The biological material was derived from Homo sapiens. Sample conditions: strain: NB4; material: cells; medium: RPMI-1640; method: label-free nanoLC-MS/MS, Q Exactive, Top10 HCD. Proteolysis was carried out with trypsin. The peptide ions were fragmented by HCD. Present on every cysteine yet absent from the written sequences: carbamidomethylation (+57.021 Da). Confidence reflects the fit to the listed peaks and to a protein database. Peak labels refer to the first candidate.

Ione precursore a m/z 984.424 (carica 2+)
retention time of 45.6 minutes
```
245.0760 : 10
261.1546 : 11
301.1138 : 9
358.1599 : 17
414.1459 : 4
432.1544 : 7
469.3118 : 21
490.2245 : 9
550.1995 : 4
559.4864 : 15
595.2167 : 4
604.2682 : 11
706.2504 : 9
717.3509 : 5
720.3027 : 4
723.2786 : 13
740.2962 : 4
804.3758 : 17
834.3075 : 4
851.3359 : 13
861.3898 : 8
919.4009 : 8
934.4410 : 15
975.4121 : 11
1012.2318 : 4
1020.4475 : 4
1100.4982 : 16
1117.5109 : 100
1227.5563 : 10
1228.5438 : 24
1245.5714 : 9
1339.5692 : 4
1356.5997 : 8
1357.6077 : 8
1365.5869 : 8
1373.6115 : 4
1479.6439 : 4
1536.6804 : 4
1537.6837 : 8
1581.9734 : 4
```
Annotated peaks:
y10	1117.5109
y11-NH3	1228.5438
y7	804.3758
y10-NH3	1100.4982
b7	851.3359
b6	723.2786
y2	261.1546
prec-H2O²⁺	975.4121
y5	604.2682
y11-H2O	1227.5563
b6-NH3	706.2504
int N[Deamidated]GQ	301.1138
y4	490.2245
y11	1245.5714
y8	919.4009
y12-NH3 M+1	1357.6077
y15²⁺	861.3898
y12-NH3	1356.5997
b4	432.1544
y6	717.3509
y12	1373.6115
b5	595.2167
y13	1536.6804
y9	1020.4475
b4-H2O	414.1459
b7-NH3	834.3075
Leading candidate: MN[Deamidated]GQYQQPTDSLNNDNK
Confidence in the match: 95%
Competing matches: none
Mods: deamidation on N2
Elemental formula: C79H122N24O33S
Cleavages seen: 12 of 16
From protein: Ubiquitin carboxyl-terminal hydrolase 22 (USP22, Q9UPT9)